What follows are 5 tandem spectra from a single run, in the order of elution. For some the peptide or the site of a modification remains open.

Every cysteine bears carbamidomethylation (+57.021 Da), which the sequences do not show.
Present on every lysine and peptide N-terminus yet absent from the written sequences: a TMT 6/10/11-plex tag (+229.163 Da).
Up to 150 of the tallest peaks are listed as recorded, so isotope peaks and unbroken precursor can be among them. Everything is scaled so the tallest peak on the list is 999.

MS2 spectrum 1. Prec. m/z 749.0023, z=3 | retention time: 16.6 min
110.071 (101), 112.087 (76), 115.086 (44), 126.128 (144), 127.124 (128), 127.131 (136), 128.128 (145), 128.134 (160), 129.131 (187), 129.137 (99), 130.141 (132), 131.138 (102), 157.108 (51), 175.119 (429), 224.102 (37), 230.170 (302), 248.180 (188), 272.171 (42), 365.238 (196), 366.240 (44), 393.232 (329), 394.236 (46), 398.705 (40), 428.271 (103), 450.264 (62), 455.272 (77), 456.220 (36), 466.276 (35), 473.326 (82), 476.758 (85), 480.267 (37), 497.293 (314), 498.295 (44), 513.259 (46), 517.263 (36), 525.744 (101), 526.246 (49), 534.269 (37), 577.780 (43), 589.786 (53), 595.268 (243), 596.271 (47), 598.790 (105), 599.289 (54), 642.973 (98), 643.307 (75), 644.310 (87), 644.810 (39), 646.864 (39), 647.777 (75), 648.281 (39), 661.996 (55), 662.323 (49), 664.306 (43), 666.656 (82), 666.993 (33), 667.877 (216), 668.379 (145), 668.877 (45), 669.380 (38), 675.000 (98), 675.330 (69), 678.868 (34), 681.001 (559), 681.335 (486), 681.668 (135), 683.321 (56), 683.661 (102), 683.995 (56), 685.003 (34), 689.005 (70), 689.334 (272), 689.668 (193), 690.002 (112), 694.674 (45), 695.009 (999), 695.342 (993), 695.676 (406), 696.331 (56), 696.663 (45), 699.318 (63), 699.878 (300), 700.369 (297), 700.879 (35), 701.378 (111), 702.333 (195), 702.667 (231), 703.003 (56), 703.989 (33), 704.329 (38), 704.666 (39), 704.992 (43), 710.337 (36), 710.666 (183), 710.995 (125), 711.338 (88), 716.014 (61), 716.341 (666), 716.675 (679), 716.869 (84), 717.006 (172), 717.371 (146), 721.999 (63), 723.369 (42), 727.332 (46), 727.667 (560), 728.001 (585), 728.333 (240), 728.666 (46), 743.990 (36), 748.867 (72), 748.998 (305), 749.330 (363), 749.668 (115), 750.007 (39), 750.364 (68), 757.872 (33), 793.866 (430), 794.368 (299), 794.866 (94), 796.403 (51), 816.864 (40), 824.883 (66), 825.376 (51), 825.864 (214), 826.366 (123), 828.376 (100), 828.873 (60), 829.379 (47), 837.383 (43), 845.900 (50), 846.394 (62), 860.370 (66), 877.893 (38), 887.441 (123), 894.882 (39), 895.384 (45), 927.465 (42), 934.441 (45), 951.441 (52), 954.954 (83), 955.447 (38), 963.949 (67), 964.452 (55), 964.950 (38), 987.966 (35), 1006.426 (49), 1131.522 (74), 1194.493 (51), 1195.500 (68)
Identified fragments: 175.119 y1 +R | 428.271 y3 +PR | 595.268 y4 +S[Phospho] | 525.744 y8²⁺ | 647.777 y10²⁺ +ED | 393.232 b1 +Y | 951.441 b6 | 1195.500 b8 +ED | 825.864 b12²⁺ | 157.108 y1-H2O | 497.293 y4-H3PO4 | 796.403 y7-H3PO4 | 398.705 y7-H3PO4²⁺ | 476.758 y8-H3PO4²⁺ | 534.269 y9-H3PO4²⁺ | 598.790 y10-H3PO4²⁺ | 877.893 y15-H3PO4²⁺ | 701.378 b4-CH4SO | 887.441 b6-CH4SO | 816.864 b12-H2O²⁺ | 860.370 b13-H3PO4²⁺ | 365.238 a1 | 716.341 prec-H3PO4³⁺ | 727.667 prec-CH4SO³⁺ | 748.998 prec³⁺ | 456.220 int(DRPS) | 112.087 imm(R-NH3) | 230.170 intact tag | 126.128 reporter | 127.124 reporter | 127.131 reporter | 128.128 reporter | 128.134 reporter | 129.131 reporter | 129.137 reporter | 130.141 reporter | 131.138 reporter | 366.240 a1 M+1 | 394.236 b1 M+1 | 498.295 y4-H3PO4 M+1 | 526.246 y8²⁺ M+1 | 596.271 y4 M+1 | 599.289 y10-H3PO4²⁺ M+1 | 648.281 y10²⁺ M+1 | 716.675 prec-H3PO4³⁺ M+1 | 717.006 prec-H3PO4³⁺ M+2 | 728.001 prec-CH4SO³⁺ M+1 | 728.333 prec-CH4SO³⁺ M+2 | 728.666 prec-CH4SO³⁺ M+3 | 749.330 prec³⁺ M+1 | 749.668 prec³⁺ M+2 | 750.007 prec³⁺ M+3 | 826.366 b12²⁺ M+1
Match: YPM[Oxidation]QADEDRPSDS[Phospho]PRR 0.99
Matched intensity: 44% | Cleavages seen: 6 of 15 | Observed mass: 2243.985 Da | Residues whose order the peaks leave open: P2-D6, E7-D8, R9-D12, P14-R15

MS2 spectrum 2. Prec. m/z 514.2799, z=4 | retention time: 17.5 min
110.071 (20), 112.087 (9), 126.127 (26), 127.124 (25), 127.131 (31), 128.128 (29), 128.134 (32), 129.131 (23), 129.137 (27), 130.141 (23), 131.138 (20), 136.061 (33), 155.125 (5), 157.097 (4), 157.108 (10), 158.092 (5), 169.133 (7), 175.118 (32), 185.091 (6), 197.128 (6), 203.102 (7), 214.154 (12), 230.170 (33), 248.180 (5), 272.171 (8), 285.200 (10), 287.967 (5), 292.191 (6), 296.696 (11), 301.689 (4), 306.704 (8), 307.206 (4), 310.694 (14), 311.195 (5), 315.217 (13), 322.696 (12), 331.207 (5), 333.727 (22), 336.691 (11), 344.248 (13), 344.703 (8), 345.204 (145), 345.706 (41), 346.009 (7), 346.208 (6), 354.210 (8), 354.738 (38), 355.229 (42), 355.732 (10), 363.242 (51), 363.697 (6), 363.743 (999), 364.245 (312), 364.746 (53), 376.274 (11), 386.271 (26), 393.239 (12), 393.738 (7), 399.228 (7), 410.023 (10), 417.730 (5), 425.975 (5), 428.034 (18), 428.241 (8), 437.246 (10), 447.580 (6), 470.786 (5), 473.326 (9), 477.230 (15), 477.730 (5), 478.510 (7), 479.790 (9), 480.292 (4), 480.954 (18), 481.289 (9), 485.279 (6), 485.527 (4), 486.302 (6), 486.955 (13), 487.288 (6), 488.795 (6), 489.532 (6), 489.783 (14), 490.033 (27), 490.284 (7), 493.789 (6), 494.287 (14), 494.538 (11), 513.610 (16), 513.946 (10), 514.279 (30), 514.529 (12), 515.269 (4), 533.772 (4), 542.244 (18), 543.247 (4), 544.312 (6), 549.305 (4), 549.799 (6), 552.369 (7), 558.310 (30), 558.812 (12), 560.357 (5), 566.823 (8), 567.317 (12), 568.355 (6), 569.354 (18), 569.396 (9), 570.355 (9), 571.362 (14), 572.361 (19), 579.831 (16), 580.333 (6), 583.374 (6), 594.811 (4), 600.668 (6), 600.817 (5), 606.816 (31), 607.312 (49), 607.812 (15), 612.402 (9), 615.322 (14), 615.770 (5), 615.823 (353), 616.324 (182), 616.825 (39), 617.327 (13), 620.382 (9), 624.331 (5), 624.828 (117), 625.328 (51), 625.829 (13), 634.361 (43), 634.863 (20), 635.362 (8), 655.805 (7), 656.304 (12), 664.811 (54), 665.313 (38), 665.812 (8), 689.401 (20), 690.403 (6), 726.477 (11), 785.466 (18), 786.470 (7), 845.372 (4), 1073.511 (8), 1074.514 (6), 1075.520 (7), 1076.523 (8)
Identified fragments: 175.118 y1 +R | 315.217 y3²⁺ +PK | 726.477 y4 +P | 363.743 y4²⁺ | 634.361 y9²⁺ | 386.271 b1 +R | 620.382 b3 +PH | 310.694 b3²⁺ | 664.811 b9²⁺ | 157.108 y1-H2O | 158.092 y1-NH3 | 612.402 y3-NH3 | 306.704 y3-NH3²⁺ | 355.229 y4-NH3²⁺ | 301.689 b3-H2O²⁺ | 689.401 b4-H3PO4 | 345.204 b4-H3PO4²⁺ | 437.246 b6-H3PO4²⁺ | 477.230 b6-H2O²⁺ | 493.789 b7-H3PO4²⁺ | 533.772 b7-H2O²⁺ | 558.310 b8-H3PO4²⁺ | 615.823 b9-H3PO4²⁺ | 655.805 b9-H2O²⁺ | 656.304 b9-NH3²⁺ | 489.783 prec-H3PO4⁴⁺ | 514.279 prec⁴⁺ | 157.097 int(PS-CO) | 185.091 int(PS) | 542.244 int(PSLED) | 552.369 int(PPK) | 110.071 imm(H) | 112.087 imm(R-NH3) | 230.170 intact tag | 126.127 reporter | 127.124 reporter | 127.131 reporter | 128.128 reporter | 128.134 reporter | 129.131 reporter | 129.137 reporter | 130.141 reporter | 131.138 reporter | 307.206 y3-NH3²⁺ M+1 | 311.195 b3²⁺ M+1 | 345.706 b4-H3PO4²⁺ M+1 | 346.208 b4-H3PO4²⁺ M+2 | 355.732 y4-NH3²⁺ M+1 | 364.245 y4²⁺ M+1 | 364.746 y4²⁺ M+2 | 477.730 b6-H2O²⁺ M+1 | 490.033 prec-H3PO4⁴⁺ M+1 | 490.284 prec-H3PO4⁴⁺ M+2 | 514.529 prec⁴⁺ M+1 | 543.247 int(PSLED) M+1 | 558.812 b8-H3PO4²⁺ M+1 | 616.324 b9-H3PO4²⁺ M+1 | 616.825 b9-H3PO4²⁺ M+2 | 617.327 b9-H3PO4²⁺ M+3 | 634.863 y9²⁺ M+1 | 635.362 y9²⁺ M+2 | 665.313 b9²⁺ M+1 | 665.812 b9²⁺ M+2 | 690.403 b4-H3PO4 M+1
Match: RPHS[Phospho]PSLEDPPKR 0.98
Matched intensity: 74% | Cleavages seen: 6 of 12 | Observed mass: 2053.090 Da | Residues whose order the peaks leave open: P2-H3, P5-D9, P11-K12

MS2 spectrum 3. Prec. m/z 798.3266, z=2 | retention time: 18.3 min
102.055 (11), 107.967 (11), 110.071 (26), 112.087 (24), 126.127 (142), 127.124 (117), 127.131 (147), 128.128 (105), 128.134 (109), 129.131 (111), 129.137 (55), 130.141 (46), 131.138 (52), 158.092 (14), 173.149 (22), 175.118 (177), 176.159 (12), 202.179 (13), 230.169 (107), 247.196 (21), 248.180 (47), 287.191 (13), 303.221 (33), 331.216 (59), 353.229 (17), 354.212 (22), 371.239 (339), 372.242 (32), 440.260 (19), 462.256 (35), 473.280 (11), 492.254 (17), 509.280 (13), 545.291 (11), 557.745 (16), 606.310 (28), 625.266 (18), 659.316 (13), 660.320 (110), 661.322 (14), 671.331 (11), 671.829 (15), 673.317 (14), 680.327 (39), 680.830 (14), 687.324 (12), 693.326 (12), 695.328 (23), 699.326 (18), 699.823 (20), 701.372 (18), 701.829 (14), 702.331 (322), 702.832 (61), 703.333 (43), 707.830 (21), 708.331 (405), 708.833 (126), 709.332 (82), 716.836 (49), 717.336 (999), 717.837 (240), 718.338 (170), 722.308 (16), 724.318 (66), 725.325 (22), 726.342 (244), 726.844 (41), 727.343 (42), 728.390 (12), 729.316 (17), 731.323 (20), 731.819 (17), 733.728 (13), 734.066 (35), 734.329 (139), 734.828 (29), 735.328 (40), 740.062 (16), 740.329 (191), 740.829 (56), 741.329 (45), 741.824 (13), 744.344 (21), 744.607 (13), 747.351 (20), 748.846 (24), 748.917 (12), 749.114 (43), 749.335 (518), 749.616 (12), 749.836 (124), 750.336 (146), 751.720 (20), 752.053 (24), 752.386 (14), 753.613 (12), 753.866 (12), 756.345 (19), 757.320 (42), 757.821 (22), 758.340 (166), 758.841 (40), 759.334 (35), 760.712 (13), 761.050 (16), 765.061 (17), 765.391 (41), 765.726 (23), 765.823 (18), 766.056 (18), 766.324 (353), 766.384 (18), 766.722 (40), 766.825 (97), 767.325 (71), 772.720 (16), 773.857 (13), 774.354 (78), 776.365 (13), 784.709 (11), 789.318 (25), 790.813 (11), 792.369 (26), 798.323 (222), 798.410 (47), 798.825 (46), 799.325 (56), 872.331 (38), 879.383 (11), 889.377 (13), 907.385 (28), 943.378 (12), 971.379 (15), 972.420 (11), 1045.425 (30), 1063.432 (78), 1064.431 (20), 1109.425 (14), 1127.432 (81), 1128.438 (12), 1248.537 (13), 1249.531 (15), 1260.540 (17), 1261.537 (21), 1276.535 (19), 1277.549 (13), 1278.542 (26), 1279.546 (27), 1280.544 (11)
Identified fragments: 175.118 y1 +R | 371.239 y3 +PV | 625.266 y5 +SS[Phospho] | 872.331 y7 +SC | 331.216 b1 +T | 462.256 b2 +M | 724.318 b4 +M[Oxidation]D | 971.379 b6 +SC | 158.092 y1-NH3 | 353.229 y3-H2O | 354.212 y3-NH3 | 440.260 y4-H3PO4 | 687.324 y6-H3PO4 | 774.354 y7-H3PO4 | 889.377 y8-H3PO4 | 545.291 b3-CH4SO | 660.320 b4-CH4SO | 747.351 b5-CH4SO | 907.385 b6-CH4SO | 1127.432 b8-H3PO4 | 303.221 a1 | 943.378 a6 | 749.335 prec-H3PO4²⁺ | 766.324 prec-CH4SO²⁺ | 789.318 prec-H2O²⁺ | 798.323 prec²⁺ | 112.087 imm(R-NH3) | 230.169 intact tag | 126.127 reporter | 127.124 reporter | 127.131 reporter | 128.128 reporter | 128.134 reporter | 129.131 reporter | 129.137 reporter | 130.141 reporter | 131.138 reporter | 372.242 y3 M+1 | 661.322 b4-CH4SO M+1 | 725.325 b4 M+1 | 749.836 prec-H3PO4²⁺ M+1 | 750.336 prec-H3PO4²⁺ M+2 | 766.825 prec-CH4SO²⁺ M+1 | 767.325 prec-CH4SO²⁺ M+2 | 798.825 prec²⁺ M+1 | 799.325 prec²⁺ M+2 | 1128.438 b8-H3PO4 M+1
Match: TMM[Oxidation]DSCSS[Phospho]PVR 0.95
Matched intensity: 43% | Cleavages seen: 6 of 10 | Observed mass: 1594.639 Da | Residues whose order the peaks leave open: M3-D4, S5-C6, S7-S8, P9-V10

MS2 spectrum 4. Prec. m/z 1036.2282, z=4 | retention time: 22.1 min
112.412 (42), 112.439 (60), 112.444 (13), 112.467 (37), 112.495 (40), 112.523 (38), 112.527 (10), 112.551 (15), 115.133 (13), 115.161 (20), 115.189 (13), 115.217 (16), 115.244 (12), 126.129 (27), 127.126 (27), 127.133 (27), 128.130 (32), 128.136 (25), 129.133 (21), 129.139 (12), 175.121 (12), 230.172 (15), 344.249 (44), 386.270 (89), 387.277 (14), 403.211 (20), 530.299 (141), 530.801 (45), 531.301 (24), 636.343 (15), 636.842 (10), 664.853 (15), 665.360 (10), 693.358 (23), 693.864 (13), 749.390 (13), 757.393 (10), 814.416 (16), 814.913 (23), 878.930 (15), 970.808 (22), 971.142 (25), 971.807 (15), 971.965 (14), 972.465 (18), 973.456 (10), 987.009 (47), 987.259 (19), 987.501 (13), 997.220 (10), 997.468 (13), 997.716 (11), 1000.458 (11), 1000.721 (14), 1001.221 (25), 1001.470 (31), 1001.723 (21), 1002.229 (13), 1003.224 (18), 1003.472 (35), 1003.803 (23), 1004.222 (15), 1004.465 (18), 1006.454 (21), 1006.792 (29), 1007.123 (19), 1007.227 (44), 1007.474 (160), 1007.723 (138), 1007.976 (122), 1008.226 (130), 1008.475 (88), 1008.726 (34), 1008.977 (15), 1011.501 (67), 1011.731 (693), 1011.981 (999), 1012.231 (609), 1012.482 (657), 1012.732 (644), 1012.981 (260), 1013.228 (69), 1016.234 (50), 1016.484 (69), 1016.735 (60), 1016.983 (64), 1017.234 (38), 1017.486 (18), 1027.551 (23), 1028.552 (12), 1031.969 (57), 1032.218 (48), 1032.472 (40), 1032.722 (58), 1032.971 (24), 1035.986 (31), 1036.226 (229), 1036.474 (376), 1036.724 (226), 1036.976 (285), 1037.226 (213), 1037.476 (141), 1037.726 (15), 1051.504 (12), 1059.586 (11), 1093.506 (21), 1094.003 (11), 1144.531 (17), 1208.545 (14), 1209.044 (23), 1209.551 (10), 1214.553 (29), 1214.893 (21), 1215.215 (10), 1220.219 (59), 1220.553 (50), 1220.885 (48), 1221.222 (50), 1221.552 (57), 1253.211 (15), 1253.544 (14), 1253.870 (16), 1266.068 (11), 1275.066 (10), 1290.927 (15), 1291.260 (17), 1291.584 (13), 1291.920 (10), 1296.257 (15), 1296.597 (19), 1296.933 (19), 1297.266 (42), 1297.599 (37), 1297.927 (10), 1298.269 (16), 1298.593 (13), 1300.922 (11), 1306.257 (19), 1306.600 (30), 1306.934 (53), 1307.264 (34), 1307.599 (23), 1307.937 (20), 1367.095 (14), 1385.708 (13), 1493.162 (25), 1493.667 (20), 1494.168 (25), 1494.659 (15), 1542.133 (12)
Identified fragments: 175.121 y1 +R | 403.211 y3 +PM | 1059.586 y7 | 530.299 y7²⁺ | 636.343 y9²⁺ +PD | 664.853 y10²⁺ +G | 1385.708 y11 +G | 693.358 y11²⁺ | 757.393 y12²⁺ +Q | 814.416 y13²⁺ +N | 878.930 y14²⁺ +E | 971.965 y16²⁺ +GE | 1093.506 y19²⁺ +GGE | 1208.545 y21²⁺ +TE | 1367.095 y24²⁺ +GEM | 1006.454 y26³⁺ +QR | 386.270 b1 +R | 1542.133 b26²⁺ | 1027.551 b7-H3PO4 | 749.390 b11-H3PO4²⁺ | 814.913 b12-H3PO4²⁺ | 1051.504 b17-H3PO4²⁺ | 1144.531 b19-H3PO4²⁺ | 1209.044 b20-H3PO4²⁺ | 1266.068 b21-H3PO4²⁺ | 1493.162 b26-H3PO4²⁺ | 1011.731 prec-H3PO4⁴⁺ | 1031.969 prec-NH3⁴⁺ | 1036.226 prec⁴⁺ | 126.129 reporter | 127.126 reporter | 127.133 reporter | 128.130 reporter | 128.136 reporter | 129.133 reporter | 129.139 reporter | 387.277 b1 M+1 | 530.801 y7²⁺ M+1 | 531.301 y7²⁺ M+2 | 636.842 y9²⁺ M+1 | 665.360 y10²⁺ M+1 | 693.864 y11²⁺ M+1 | 972.465 y16²⁺ M+1 | 1006.792 y26³⁺ M+1 | 1007.123 y26³⁺ M+2 | 1011.981 prec-H3PO4⁴⁺ M+1 | 1012.231 prec-H3PO4⁴⁺ M+2 | 1012.482 prec-H3PO4⁴⁺ M+3 | 1028.552 b7-H3PO4 M+1 | 1032.218 prec-NH3⁴⁺ M+1 | 1032.472 prec-NH3⁴⁺ M+2 | 1032.722 prec-NH3⁴⁺ M+3 | 1036.474 prec⁴⁺ M+1 | 1036.724 prec⁴⁺ M+2 | 1036.976 prec⁴⁺ M+3 | 1094.003 y19²⁺ M+1 | 1209.551 b20-H3PO4²⁺ M+1 | 1493.667 b26-H3PO4²⁺ M+1 | 1494.168 b26-H3PO4²⁺ M+2 | 1494.659 b26-H3PO4²⁺ M+3
Match: RPPYTNS[Phospho]QRGEMTEGGEGEENQGGPDQGNKPMR 0.60; else RPPYT[Phospho]NSQRGEMTEGGEGEENQGGPDQGNKPMR 0.35
These differ only in where the modification sits.
Observed mass: 4140.884 Da

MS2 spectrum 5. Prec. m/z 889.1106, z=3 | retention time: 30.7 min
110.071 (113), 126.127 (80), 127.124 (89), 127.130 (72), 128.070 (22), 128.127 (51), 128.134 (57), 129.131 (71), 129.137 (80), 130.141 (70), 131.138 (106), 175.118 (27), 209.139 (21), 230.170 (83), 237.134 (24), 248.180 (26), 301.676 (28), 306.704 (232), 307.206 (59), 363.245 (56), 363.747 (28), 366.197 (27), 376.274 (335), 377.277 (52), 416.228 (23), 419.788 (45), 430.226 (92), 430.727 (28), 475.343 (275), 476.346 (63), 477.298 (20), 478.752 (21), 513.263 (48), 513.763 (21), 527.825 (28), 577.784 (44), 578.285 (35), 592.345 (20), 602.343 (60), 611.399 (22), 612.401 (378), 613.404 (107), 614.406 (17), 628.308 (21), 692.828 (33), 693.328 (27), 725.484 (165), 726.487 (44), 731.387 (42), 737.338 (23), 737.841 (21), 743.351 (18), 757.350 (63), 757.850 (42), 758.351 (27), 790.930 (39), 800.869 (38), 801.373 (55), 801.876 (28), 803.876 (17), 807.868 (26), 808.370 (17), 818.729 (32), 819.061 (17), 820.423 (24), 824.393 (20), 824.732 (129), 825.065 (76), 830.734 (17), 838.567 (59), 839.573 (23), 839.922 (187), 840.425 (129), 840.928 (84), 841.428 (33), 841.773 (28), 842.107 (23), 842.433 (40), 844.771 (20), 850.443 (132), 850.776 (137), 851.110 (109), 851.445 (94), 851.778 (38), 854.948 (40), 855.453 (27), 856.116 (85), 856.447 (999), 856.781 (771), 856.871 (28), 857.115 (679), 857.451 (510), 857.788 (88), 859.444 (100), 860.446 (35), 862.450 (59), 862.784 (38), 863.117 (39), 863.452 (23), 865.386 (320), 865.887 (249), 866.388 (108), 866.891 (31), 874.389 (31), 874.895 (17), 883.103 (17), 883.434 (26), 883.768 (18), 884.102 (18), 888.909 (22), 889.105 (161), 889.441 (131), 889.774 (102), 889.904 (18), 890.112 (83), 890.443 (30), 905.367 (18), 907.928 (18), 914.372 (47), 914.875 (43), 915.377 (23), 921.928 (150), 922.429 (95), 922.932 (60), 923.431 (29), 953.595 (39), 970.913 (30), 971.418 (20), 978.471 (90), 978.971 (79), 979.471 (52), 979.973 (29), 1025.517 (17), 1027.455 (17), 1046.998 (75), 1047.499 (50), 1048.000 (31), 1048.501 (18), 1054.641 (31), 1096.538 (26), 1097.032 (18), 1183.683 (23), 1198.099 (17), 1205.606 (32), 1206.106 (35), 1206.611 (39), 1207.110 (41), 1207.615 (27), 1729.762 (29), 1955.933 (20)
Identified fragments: 376.274 y1 +K | 475.343 y2 +V | 612.401 y3 +H | 306.704 y3²⁺ | 725.484 y4 +I | 363.245 y4²⁺ | 838.567 y5 +I | 419.788 y5²⁺ | 953.595 y6 +D | 477.298 y6²⁺ | 1054.641 y7 +T | 527.825 y7²⁺ | 1183.683 y8 +E | 592.345 y8²⁺ | 602.343 b3 +TRD | 301.676 b3²⁺ | 731.387 b4 +E | 366.197 b4²⁺ | 859.444 b5 +Q | 430.226 b5²⁺ | 478.752 b6²⁺ +P | 914.372 b13²⁺ | 970.913 b14²⁺ +I | 1027.455 b15²⁺ +I | 854.948 y13-H3PO4²⁺ | 1025.517 b7-H3PO4 | 513.263 b7-H3PO4²⁺ | 577.784 b8-H3PO4²⁺ | 628.308 b9-H3PO4²⁺ | 692.828 b10-H3PO4²⁺ | 757.350 b11-H3PO4²⁺ | 807.868 b12-H3PO4²⁺ | 1729.762 b13-H3PO4 | 865.386 b13-H3PO4²⁺ | 905.367 b13-H2O²⁺ | 921.928 b14-H3PO4²⁺ | 1955.933 b15-H3PO4 | 978.471 b15-H3PO4²⁺ | 1046.998 b16-H3PO4²⁺ | 1096.538 b17-H3PO4²⁺ | 856.447 prec-H3PO4³⁺ | 883.103 prec-H2O³⁺ | 889.105 prec³⁺ | 209.139 int(HV-CO) | 237.134 int(HV) | 110.071 imm(H) | 230.170 intact tag | 126.127 reporter | 127.124 reporter | 127.130 reporter | 128.127 reporter | 128.134 reporter | 129.131 reporter | 129.137 reporter | 130.141 reporter | 131.138 reporter | 307.206 y3²⁺ M+1 | 363.747 y4²⁺ M+1 | 377.277 y1 M+1 | 430.727 b5²⁺ M+1 | 476.346 y2 M+1 | 513.763 b7-H3PO4²⁺ M+1 | 578.285 b8-H3PO4²⁺ M+1 | 613.404 y3 M+1 | 614.406 y3 M+2 | 693.328 b10-H3PO4²⁺ M+1 | 726.487 y4 M+1 | 757.850 b11-H3PO4²⁺ M+1 | 758.351 b11-H3PO4²⁺ M+2 | 808.370 b12-H3PO4²⁺ M+1 | 839.573 y5 M+1 | 855.453 y13-H3PO4²⁺ M+1 | 856.781 prec-H3PO4³⁺ M+1 | 857.115 prec-H3PO4³⁺ M+2 | 857.451 prec-H3PO4³⁺ M+3 | 860.446 b5 M+1 | 865.887 b13-H3PO4²⁺ M+1 | 866.388 b13-H3PO4²⁺ M+2 | 866.891 b13-H3PO4²⁺ M+3 | 883.434 prec-H2O³⁺ M+1 | 883.768 prec-H2O³⁺ M+2 | 884.102 prec-H2O³⁺ M+3 | 889.441 prec³⁺ M+1 | 889.774 prec³⁺ M+2 | 890.112 prec³⁺ M+3 | 914.875 b13²⁺ M+1 | 915.377 b13²⁺ M+2 | 922.429 b14-H3PO4²⁺ M+1 | 922.932 b14-H3PO4²⁺ M+2 | 923.431 b14-H3PO4²⁺ M+3 | 971.418 b14²⁺ M+1 | 978.971 b15-H3PO4²⁺ M+1 | 979.471 b15-H3PO4²⁺ M+2 | 979.973 b15-H3PO4²⁺ M+3 | 1047.499 b16-H3PO4²⁺ M+1 | 1048.000 b16-H3PO4²⁺ M+2 | 1048.501 b16-H3PO4²⁺ M+3 | 1097.032 b17-H3PO4²⁺ M+1
Match: TRDEQPS[Phospho]ETEETDIIHVK 0.99
Matched intensity: 79% | Cleavages seen: 12 of 17 | Observed mass: 2664.310 Da | Residues whose order the peaks leave open: T1-D3, S7-E10

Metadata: The sample originates from Danio rerio. The study asks how loss of the fatty acid elongase elovl6 rewires lipid and glucose metabolism in zebrafish liver. Livers of wild-type and elovl6 knockout fish (three fish pooled per sample, three samples per genotype) were analysed by transcriptomics, TMT proteomics and TMT phosphoproteomics. These runs are high-pH fractions of one TMT-labelled, phosphopeptide-enriched pool holding both genotypes. Experimental condition: material: liver; extract: IMAC phosphopeptide enrichment; tmt mix: wild type and elovl6 knockout livers. Protease used: trypsin. Mass spectrometer: Q Exactive Plus. Fragmentation method: HCD.